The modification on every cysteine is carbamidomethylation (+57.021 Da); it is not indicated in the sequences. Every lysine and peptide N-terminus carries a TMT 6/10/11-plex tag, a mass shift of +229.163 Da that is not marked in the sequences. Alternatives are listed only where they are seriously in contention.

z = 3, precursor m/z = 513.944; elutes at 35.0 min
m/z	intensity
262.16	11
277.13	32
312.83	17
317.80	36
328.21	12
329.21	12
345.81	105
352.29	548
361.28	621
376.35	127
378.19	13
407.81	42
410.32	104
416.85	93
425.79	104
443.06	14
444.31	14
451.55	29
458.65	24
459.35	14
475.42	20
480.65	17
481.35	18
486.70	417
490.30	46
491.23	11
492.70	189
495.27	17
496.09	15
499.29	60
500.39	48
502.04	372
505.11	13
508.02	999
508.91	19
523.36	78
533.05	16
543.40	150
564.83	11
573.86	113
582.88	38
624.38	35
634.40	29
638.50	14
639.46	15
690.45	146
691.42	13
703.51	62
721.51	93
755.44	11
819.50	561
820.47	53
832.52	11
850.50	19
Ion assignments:
376.35,y1
523.36,y2
624.38,y3
721.51,y4
361.28,y4²⁺
425.79,y5²⁺
499.29,y6²⁺
543.40,b3
690.45,b4
345.81,b4²⁺
819.50,b5
410.32,b5²⁺
582.88,b8²⁺
703.51,y4-H2O
352.29,y4-H2O²⁺
416.85,y5-H2O²⁺
490.30,y6-H2O²⁺
573.86,b8-H2O²⁺
508.02,precursor-H2O³⁺
691.42,b4 M+1
820.47,b5 M+1
Best hit: DVVM(ox)EPTM(ox)K, probability 0.99
Mods: oxidation on M4 and oxidation on M8 | Formula: C60[13C]8H116N12[15N]2O21S2 | Calculated monoisotopic mass: 1538.8090 Da | Explained intensity: 73% | Cleavages seen: 6 of 8 | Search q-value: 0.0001 | Source protein: RNA cytidine acetyltransferase (NAT10, Q9H0A0) | Protein positions: 923-931 | Protein's organism: Homo sapiens | Observed mass: 1538.810 Da | Stretches of unproven order: D1-V3

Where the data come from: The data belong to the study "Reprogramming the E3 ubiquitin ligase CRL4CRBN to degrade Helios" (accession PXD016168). Sample source (organism): Homo sapiens. Experimental condition: run type: fraction series; strain: Jurkat; material: cells; health: T-cell acute lymphoblastic leukemia cell line; time: 4 hours; tmt channels: vehicle (DMSO) x3, ALV1 1 µM, ALV2 1 µM; fraction: 11. Digested with trypsin. Instrument and fragmentation method: Orbitrap Fusion Lumos, CID. Fragments were measured at unit resolution, so match them within 0.5 m/z.